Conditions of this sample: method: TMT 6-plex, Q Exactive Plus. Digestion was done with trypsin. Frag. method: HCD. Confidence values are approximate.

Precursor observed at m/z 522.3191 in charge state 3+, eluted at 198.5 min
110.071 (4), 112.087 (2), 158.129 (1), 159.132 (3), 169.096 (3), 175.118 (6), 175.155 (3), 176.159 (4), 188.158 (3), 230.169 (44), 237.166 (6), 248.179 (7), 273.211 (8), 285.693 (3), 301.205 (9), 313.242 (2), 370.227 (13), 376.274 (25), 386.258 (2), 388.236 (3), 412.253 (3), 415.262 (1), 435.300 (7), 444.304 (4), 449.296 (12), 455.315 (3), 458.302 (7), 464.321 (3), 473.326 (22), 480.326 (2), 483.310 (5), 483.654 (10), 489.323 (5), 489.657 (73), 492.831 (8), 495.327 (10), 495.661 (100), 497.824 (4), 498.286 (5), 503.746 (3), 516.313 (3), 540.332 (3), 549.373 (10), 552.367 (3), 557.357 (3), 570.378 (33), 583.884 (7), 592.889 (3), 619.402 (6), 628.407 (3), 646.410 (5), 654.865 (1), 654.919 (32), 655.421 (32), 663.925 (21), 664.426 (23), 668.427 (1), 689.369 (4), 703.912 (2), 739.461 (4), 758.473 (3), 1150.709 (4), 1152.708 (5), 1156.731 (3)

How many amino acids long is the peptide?
A total of 8 residues.

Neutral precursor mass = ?
The value is 1563.935 Da, the product of (m/z − 1.00728) and 3.

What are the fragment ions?
whole tag at 230.169, y2++ at 237.166, a1 at 273.211, y3++ at 285.693, b1 at 301.205, b2-H3PO4 at 370.227, y1 at 376.274, b5-H3PO4++ at 449.296, y2-H2O at 455.315, y4++ at 464.321, y2 at 473.326, b3-H3PO4 at 483.310, precursor-H3PO4+++ at 489.657, y5++ at 492.831, b6-H3PO4++ at 497.824, b5++ at 498.286, precursor-H2O+++ at 516.313, b4-H3PO4 at 540.332, y6++ at 549.373, y3-H2O at 552.367, y3 at 570.378, y7-H3PO4++ at 583.884

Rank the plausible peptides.
[TMT6plex]-AS[Phospho]LGK[TMT6plex]PPK[TMT6plex] (confidence 99%)

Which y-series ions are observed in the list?
y1, y2, y3, y4, y5 and y6.